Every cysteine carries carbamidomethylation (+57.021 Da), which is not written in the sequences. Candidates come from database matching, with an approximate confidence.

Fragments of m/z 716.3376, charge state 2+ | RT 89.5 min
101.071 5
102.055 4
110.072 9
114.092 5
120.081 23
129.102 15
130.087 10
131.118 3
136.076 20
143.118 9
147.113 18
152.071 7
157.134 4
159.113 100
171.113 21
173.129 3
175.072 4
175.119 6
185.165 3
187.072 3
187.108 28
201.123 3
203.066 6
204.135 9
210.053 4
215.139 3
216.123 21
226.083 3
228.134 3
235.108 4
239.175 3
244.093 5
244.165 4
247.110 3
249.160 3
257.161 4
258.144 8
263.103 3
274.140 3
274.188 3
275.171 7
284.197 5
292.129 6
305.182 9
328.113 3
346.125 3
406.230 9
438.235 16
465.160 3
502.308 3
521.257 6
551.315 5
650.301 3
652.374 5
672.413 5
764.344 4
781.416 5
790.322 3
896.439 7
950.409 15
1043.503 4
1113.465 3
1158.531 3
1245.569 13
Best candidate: SVSDFDETLYQK
Certainty: almost certain
Modified residues: none
Calculated mass: 1430.6565 Da
Precursor mass error: +2.9 ppm
Cleavages seen: 9 of 11
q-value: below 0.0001
From protein: EGF-like domain-containing protein (C09F9.2, O62055)
Taxon: Caenorhabditis elegans
Precursor neutral mass: 1430.661 Da
Order not fixed by the main ion series: S1-V2, E7-T8
Fragment ions:
101.071 5 imm. Q
102.055 4 imm. E
110.072 9 ?
114.092 5 ?
120.081 23 imm. F
129.102 15 y_1-H2O
130.087 10 y_1-NH3
131.118 3 ?
136.076 20 imm. Y
143.118 9 ?
147.113 18 y_1
152.071 7 ?
157.134 4 ?
159.113 100 a_2
171.113 21 ?
173.129 3 ?
175.072 4 int. SD-CO
175.119 6 ?
185.165 3 ?
187.072 3 ?
187.108 28 b_2
201.123 3 ?
203.066 6 int. SD
204.135 9 ?
210.053 4 ?
215.139 3 int. TL
216.123 21 ?
226.083 3 ?
228.134 3 ?
235.108 4 int. DF-CO
239.175 3 ?
244.093 5 ?
244.165 4 ?
247.110 3 ?
249.160 3 ?
257.161 4 y_2-H2O
258.144 8 y_2-NH3
263.103 3 int. DF
274.140 3 b_3
274.188 3 ?
275.171 7 y_2
284.197 5 ?
292.129 6 int. YQ
305.182 9 ?
328.113 3 int. DET-H2O
346.125 3 int. DET
406.230 9 ?
438.235 16 y_3
465.160 3 int. SDFD
502.308 3 ?
521.257 6 ?
551.315 5 y_4
650.301 3 ?
652.374 5 ?
672.413 5 ?
764.344 4 ?
781.416 5 y_6
790.322 3 ?
896.439 7 y_7
950.409 15 ?
1043.503 4 y_8
1113.465 3 ?
1158.531 3 y_9
1245.569 13 y_10

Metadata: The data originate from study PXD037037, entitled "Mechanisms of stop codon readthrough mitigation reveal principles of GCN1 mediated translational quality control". Species in the dataset: Caenorhabditis elegans and Homo sapiens. The proteins underwent trypsin digestion. Fragmentation by HCD; spectra measured on Q Exactive HF.